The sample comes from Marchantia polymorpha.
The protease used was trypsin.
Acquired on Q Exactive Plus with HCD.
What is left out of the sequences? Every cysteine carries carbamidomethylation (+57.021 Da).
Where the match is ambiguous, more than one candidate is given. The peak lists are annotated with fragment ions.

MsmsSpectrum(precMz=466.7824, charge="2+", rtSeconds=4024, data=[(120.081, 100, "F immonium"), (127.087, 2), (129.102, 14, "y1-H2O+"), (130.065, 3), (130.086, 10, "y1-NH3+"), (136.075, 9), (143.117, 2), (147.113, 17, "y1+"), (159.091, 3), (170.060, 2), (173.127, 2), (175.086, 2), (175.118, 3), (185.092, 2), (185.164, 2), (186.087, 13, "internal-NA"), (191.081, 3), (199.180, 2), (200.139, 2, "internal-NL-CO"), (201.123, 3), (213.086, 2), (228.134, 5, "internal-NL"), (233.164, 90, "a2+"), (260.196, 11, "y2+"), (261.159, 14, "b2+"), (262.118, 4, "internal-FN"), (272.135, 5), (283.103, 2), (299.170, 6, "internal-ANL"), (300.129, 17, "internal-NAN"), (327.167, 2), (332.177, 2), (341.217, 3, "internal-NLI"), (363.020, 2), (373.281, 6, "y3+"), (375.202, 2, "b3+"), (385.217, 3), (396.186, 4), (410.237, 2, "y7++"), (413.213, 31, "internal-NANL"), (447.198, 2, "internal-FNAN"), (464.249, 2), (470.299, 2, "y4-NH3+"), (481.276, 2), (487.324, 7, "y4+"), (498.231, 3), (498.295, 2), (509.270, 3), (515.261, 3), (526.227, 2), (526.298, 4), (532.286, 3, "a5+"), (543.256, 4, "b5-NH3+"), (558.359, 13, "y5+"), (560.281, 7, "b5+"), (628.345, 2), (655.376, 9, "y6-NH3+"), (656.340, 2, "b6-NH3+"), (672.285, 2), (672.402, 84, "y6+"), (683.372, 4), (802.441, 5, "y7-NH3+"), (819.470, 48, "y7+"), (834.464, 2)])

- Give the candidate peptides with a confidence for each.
  * LFNANLIK (high, 99%)

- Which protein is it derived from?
  glucan endo-1,3-beta-D-glucosidase (AXG93_1112s1360, A0A176WAE4), residues 284 to 291.

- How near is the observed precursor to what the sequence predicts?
  Against the calculated m/z of 466.7818, the error is +1.2 ppm.

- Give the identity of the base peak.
  The peak at m/z 120.081 belongs to F immonium, i.e. the immonium ion of phenylalanine.

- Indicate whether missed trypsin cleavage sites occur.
  It has none.